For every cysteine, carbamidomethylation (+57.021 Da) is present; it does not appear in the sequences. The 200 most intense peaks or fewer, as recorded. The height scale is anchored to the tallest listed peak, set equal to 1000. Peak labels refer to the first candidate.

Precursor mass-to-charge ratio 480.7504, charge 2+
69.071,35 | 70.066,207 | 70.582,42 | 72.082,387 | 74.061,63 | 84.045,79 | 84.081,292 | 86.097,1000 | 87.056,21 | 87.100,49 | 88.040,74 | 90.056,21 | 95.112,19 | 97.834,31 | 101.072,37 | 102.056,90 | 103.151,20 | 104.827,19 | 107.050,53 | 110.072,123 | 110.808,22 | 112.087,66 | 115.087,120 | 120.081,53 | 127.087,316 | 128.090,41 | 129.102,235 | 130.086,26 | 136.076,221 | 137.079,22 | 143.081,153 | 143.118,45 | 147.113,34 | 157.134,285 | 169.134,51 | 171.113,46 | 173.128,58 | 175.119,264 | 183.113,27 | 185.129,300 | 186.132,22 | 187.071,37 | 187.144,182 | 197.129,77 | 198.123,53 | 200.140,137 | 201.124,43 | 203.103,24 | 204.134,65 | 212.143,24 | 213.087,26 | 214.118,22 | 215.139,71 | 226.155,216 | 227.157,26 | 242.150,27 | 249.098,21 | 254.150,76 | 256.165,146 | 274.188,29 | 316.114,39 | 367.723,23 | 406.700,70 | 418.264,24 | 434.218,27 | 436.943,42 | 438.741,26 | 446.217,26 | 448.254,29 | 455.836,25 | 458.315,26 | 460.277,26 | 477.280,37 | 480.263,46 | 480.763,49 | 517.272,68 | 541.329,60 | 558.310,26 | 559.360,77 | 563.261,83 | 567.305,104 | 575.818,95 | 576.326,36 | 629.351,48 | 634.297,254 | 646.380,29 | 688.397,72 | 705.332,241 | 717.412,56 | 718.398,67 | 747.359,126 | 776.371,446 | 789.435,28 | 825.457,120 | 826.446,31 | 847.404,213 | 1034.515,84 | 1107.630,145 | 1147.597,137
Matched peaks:
- 175.119: y1
- 274.188: y2
- 434.218: y3
- 563.261: y4
- 634.297: y5
- 705.332: y6
- 776.371: y7
- 847.404: y8
- 185.129: b2
- 256.165: b3
- 157.134: a2
- 214.118: int AAA
- 72.082: imm V
- 84.045: imm E-H2O
- 86.097: imm L/I
- 102.056: imm E
- 112.087: imm R-NH3
- 87.100: imm L/I M+1
- 186.132: b2 M+1
Call: LAAAAECVR
Confidence: very strong, 99%
PTMs: only the fixed ones | Chemical formula: C39H69N13O13S | Monoisotopic mass: 959.4859 Da | Precursor mass error: +0.4 ppm | Explained intensity: 42% | Protein match: Pyochelin synthetase PchE (pchE, G3XCV2) | Location: 145-153 | Precursor neutral mass: 959.486 Da

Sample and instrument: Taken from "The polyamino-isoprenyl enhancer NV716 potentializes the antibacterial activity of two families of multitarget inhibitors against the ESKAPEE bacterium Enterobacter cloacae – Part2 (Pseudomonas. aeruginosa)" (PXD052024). The biological material was derived from Pseudomonas aeruginosa BWHPSA046. Sample conditions: strain: PAO1; material: total cell lysate; extract: streptavidin enrichment of desthiobiotin-clicked proteins. enzyme=trypsin. Instrument used: Q Exactive Plus. Note that fragments of known charge are reported as if singly charged.